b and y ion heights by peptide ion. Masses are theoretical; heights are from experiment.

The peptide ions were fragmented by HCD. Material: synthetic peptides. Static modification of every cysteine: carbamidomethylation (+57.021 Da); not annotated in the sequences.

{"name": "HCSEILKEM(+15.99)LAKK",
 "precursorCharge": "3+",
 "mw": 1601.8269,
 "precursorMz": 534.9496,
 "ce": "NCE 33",
 "peaks": [[147.11, 0.914, "y1"], [275.21, 0.229, "y2"], [298.10, 0.657, "b2"], [346.24, 0.086, "y3"], [385.13, 0.086, "b3"], [432.25, 0.200, "y7++"], [459.33, 0.114, "y4"], [488.80, 0.114, "y8++"], [499.24, 0.200, "b8++"], [514.17, 0.628, "b4"], [545.34, 0.114, "y9++"], [572.76, 0.114, "b9++"], [606.36, 0.114, "y5"], [609.86, 0.057, "y10++"], [627.26, 1.000, "b5"], [629.30, 0.086, "b10++"], [653.38, 0.371, "y11++"], [664.82, 0.171, "b11++"], [728.87, 0.200, "b12++"], [733.39, 0.514, "y12++"], [735.41, 0.400, "y6"], [740.34, 0.686, "b6"], [863.50, 0.286, "y7"], [868.43, 0.086, "b7"], [976.59, 0.086, "y8"]]}

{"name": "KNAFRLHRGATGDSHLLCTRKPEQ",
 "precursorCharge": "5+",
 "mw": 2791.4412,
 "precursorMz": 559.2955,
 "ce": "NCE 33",
 "peaks": [[147.08, 1.000, "y1"], [373.17, 0.114, "y3"], [427.90, 0.200, "y10+++"], [456.91, 0.743, "y11+++"], [459.73, 0.086, "y7++"], [475.59, 0.086, "b13+++"], [495.25, 0.029, "y12+++"], [504.60, 0.057, "b14+++"], [516.27, 0.343, "y8++"], [550.29, 0.429, "b15+++"], [572.81, 0.543, "y9++"], [587.98, 0.086, "b16+++"], [641.34, 0.086, "y10++"], [684.86, 0.114, "y11++"], [688.34, 0.057, "y18+++"], [712.88, 0.743, "b13++"], [756.39, 0.286, "b14++"], [758.42, 0.086, "y6"], [824.92, 0.114, "b15++"], [918.45, 0.143, "y7"], [1031.53, 0.086, "y8"]]}

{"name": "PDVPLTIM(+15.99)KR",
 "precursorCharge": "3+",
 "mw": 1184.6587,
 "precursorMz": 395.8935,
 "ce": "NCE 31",
 "peaks": [[175.12, 0.420, "y1"], [213.09, 0.500, "b2"], [225.63, 0.020, "y3++"], [282.17, 0.070, "y4++"], [303.21, 0.130, "y2"], [312.16, 0.410, "b3"], [332.69, 0.070, "y5++"], [389.24, 0.070, "y6++"], [409.21, 0.280, "b4"], [437.76, 1.000, "y7++"], [450.25, 0.390, "y3"], [487.30, 0.050, "y8++"], [522.29, 0.140, "b5"], [544.81, 0.070, "y9++"], [563.33, 0.270, "y4"], [623.34, 0.070, "b6"], [664.38, 0.420, "y5"], [777.47, 0.110, "y6"], [874.52, 0.120, "y7"]]}

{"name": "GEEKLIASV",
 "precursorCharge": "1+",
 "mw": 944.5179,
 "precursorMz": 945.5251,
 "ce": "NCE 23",
 "peaks": [[316.11, 0.030, "b3"], [444.21, 0.120, "b4"], [502.32, 0.030, "y5"], [557.29, 0.500, "b5"], [630.42, 0.050, "y6"], [670.38, 1.000, "b6"], [741.41, 0.930, "b7"], [759.46, 0.090, "y7"], [828.45, 0.500, "b8"]]}

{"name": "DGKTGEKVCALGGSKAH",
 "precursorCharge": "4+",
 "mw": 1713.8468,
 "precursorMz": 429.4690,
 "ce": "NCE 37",
 "peaks": [[156.08, 1.000, "y1"], [173.06, 0.050, "b2"], [178.11, 0.030, "y3++"], [221.62, 0.120, "y4++"], [227.11, 0.480, "y2"], [250.13, 0.160, "y5++"], [278.65, 0.170, "y6++"], [301.15, 0.080, "b3"], [335.19, 0.080, "y7++"], [355.21, 0.160, "y3"], [358.68, 0.030, "b7++"], [402.20, 0.140, "b4"], [408.22, 0.050, "b8++"], [442.24, 0.140, "y4"], [450.72, 0.060, "y9++"], [488.23, 0.050, "b9++"], [499.26, 0.200, "y5"], [500.26, 0.050, "y10++"], [523.75, 0.050, "b10++"], [556.28, 0.880, "y6"], [588.26, 0.160, "b6"], [669.37, 0.180, "y7"], [707.86, 0.030, "y14++"], [716.36, 0.060, "b7"], [740.40, 0.070, "y8"], [815.43, 0.020, "b8"], [900.44, 0.030, "y9"]]}

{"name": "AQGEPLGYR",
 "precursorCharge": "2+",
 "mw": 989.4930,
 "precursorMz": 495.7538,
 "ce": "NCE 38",
 "peaks": [[175.12, 0.130, "y1"], [200.10, 0.280, "b2"], [257.12, 0.120, "b3"], [303.17, 0.050, "y5++"], [338.18, 0.020, "y2"], [395.20, 0.150, "y3"], [396.21, 0.020, "y7++"], [508.29, 0.080, "y4"], [605.34, 1.000, "y5"], [734.38, 0.060, "y6"], [791.40, 0.870, "y7"]]}

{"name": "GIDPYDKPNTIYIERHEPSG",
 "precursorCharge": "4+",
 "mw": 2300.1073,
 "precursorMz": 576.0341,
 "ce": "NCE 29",
 "peaks": [[163.07, 0.040, "y2"], [171.11, 0.280, "b2"], [260.12, 0.280, "y3"], [286.14, 0.180, "b3"], [341.67, 0.020, "y6++"], [389.17, 0.020, "y4"], [462.73, 0.020, "y8++"], [500.74, 0.020, "b9++"], [544.26, 0.080, "y9++"], [547.62, 0.020, "y14+++"], [585.96, 0.060, "y15+++"], [600.80, 0.020, "y10++"], [638.32, 0.010, "b16+++"], [640.31, 0.200, "y16+++"], [672.67, 1.000, "y17+++"], [682.33, 0.030, "y6"], [708.35, 0.020, "y12++"], [711.01, 0.390, "y18+++"], [756.88, 0.240, "y13++"], [811.37, 0.060, "y7"], [820.92, 0.090, "y14++"], [878.44, 0.130, "y15++"], [924.45, 0.080, "y8"], [959.97, 0.080, "y16++"], [1087.52, 0.130, "y9"], [1200.60, 0.020, "y10"], [1512.74, 0.010, "y13"]]}

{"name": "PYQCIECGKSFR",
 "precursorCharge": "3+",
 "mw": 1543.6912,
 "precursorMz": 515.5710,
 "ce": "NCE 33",
 "peaks": [[175.12, 0.212, "y1"], [261.12, 0.442, "b2"], [269.16, 0.019, "y4++"], [297.67, 0.058, "y5++"], [322.19, 0.115, "y2"], [377.69, 0.442, "y6++"], [389.18, 0.289, "b3"], [409.22, 0.654, "y3"], [442.21, 0.192, "y7++"], [498.75, 0.231, "y8++"], [537.31, 0.173, "y4"], [549.21, 0.346, "b4"], [578.77, 0.981, "y9++"], [594.34, 0.731, "y5"], [642.79, 0.596, "y10++"], [662.30, 0.096, "b5"], [724.33, 1.000, "y11++"], [754.37, 0.942, "y6"], [791.34, 0.077, "b6"], [883.41, 0.981, "y7"], [996.49, 0.423, "y8"], [1156.52, 0.519, "y9"]]}

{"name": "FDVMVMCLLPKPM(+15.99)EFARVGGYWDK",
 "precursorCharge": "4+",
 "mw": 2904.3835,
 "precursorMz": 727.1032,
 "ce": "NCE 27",
 "peaks": [[147.11, 0.136, "y1"], [262.14, 0.057, "y2"], [263.10, 0.761, "b2"], [362.17, 0.466, "b3"], [493.21, 0.114, "b4"], [592.28, 0.057, "b5"], [599.63, 0.159, "y15+++"], [637.33, 0.114, "y16+++"], [675.02, 0.068, "y17+++"], [728.36, 0.284, "y18+++"], [772.04, 0.682, "y19+++"], [786.37, 0.170, "y13++"], [805.07, 0.818, "y20+++"], [848.75, 1.000, "y21+++"], [881.77, 0.466, "y22+++"], [882.09, 0.750, "b22+++"], [898.94, 0.614, "y15++"], [920.11, 0.193, "y23+++"], [920.43, 0.330, "b23+++"], [955.49, 0.170, "y16++"], [963.46, 0.023, "b16++"], [980.49, 0.023, "y8"], [1012.03, 0.080, "y17++"], [1092.04, 0.125, "y18++"], [1157.56, 0.148, "y19++"], [1207.10, 0.045, "y20++"]]}